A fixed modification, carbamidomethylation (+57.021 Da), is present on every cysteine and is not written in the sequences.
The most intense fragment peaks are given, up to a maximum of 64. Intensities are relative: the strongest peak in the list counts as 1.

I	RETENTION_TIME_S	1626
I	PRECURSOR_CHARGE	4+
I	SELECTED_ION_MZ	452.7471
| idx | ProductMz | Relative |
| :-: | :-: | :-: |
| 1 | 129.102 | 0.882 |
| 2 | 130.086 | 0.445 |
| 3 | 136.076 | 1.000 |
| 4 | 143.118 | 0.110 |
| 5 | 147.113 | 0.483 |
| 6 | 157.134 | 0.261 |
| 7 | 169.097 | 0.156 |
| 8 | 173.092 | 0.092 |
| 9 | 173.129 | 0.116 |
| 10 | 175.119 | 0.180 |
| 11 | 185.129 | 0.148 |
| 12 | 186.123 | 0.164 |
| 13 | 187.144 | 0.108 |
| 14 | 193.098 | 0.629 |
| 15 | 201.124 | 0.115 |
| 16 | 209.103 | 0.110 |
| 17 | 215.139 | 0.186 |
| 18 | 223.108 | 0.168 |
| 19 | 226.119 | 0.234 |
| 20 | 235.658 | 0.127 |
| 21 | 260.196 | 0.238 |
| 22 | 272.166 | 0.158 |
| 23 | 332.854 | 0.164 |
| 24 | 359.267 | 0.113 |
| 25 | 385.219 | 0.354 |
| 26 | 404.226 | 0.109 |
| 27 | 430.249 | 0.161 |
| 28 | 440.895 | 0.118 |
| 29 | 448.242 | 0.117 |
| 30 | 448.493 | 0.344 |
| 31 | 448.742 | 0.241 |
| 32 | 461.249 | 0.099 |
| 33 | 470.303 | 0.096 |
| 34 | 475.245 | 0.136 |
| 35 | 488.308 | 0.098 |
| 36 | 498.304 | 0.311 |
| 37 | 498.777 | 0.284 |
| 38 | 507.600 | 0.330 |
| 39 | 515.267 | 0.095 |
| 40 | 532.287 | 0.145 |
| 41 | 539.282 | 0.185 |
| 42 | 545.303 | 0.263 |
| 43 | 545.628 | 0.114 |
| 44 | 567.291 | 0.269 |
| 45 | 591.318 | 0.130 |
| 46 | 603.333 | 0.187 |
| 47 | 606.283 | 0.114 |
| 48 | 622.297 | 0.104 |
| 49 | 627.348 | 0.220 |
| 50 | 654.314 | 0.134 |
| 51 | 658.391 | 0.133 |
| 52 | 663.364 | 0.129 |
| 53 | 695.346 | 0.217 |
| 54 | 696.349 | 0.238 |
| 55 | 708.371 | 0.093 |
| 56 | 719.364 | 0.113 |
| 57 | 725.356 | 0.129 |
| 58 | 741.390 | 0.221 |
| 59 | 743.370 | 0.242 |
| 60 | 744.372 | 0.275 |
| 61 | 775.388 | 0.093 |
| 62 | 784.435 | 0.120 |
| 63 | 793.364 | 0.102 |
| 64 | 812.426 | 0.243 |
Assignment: IRDLENAHAGKDEVIK
Match confidence: 0.99
Lower-ranked matches: none
Modifications: none; Calculated monoisotopic mass: 1806.9588 Da; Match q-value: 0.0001; Organism: Giardia intestinalis; Neutral mass: 1806.959 Da; Stretches of unproven order: I1-D3, A9-K11
Matched peaks:
  129.102 y1-H2O
  130.086 y1-NH3
  147.113 y1
  260.196 y2
  332.854 y9^3
  359.267 y3
  385.219 b3
  430.249 y8^2
  440.895 b12^3
  448.242 prec-H2O^4
  448.493 prec-NH3^4
  448.742 prec-NH3^4 M+1
  470.303 y4-H2O
  475.245 b8^2
  488.308 y4
  498.304 b4
  498.777 y9^2
  591.318 y11^2
  603.333 y5
  627.348 b5
  725.356 b13^2
  741.390 b6
  784.435 a7
  812.426 b7
Likely co-fragmented peptide: RISSTIYQQTR (3+, m/z 451.58): y1 175.119, y3 404.226, y4 532.287, b5 545.303, b6 658.391, y5 695.346

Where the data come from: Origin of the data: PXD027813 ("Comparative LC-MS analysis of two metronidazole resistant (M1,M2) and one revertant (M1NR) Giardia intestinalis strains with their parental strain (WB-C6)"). The sample derives from Giardia lamblia ATCC 50803. Experimental condition: material: trophozoite cells; medium: TYI-S-33; strain: WB-C6; genotype: parental, metronidazole sensitive. Proteins were subjected to digestion with trypsin. Spectra from Q Exactive Plus, fragmentation method HCD.